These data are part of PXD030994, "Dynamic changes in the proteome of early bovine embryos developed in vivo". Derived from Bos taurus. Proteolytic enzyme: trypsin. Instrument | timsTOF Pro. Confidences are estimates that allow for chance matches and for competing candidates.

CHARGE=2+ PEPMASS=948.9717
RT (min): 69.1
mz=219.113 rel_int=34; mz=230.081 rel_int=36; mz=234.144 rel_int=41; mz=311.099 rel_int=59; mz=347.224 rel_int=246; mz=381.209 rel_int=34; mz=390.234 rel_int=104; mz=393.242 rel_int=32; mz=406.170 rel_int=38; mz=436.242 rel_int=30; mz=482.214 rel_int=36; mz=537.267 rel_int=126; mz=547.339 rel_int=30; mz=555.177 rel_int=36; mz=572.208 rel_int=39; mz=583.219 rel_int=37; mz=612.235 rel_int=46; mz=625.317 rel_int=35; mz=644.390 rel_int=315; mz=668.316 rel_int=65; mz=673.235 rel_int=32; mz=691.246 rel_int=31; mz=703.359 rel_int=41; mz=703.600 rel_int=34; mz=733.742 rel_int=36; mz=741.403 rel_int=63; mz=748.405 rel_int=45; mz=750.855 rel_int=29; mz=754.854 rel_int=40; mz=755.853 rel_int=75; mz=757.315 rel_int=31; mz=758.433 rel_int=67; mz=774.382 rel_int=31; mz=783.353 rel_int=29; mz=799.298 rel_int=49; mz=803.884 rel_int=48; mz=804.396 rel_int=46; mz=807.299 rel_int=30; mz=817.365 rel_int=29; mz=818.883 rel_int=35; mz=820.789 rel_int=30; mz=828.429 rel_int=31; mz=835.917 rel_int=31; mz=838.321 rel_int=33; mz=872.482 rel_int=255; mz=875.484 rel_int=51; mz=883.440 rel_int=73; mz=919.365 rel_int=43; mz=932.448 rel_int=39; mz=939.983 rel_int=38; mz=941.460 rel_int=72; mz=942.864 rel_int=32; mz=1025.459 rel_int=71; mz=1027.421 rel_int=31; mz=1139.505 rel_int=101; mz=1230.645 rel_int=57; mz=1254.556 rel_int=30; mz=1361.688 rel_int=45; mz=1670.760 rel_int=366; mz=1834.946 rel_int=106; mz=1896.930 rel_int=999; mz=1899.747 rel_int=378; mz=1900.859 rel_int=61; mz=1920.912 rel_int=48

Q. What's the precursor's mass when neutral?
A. 1895.929 Da [(m/z − 1.00728) × 2].

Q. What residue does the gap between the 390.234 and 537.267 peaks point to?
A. The two peaks differ by 147.033; this matches methionine (M) with oxidation, residue mass 147.035.

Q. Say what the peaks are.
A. y3 +TVK (347.224); y5 +SL (547.339); y6 +P (644.390); y7 +N (758.433); y8 +N (872.482); y14 (1670.760); b3 +ILY (390.234); b4 +M[Oxidation] (537.267); b5 +M (668.316); b8 +DEI (1025.459); b9 +N (1139.505); y7-17 (741.403); p (1896.930)

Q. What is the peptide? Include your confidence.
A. ILYM[Oxidation]MDEINNPSLTVK
Confidence in the match: 85%
Could also be: ILYMM[Oxidation]DEINNPSLTVK [15%]

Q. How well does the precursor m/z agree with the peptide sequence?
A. The mass error is -4.4 ppm, as the calculated m/z is 948.9759.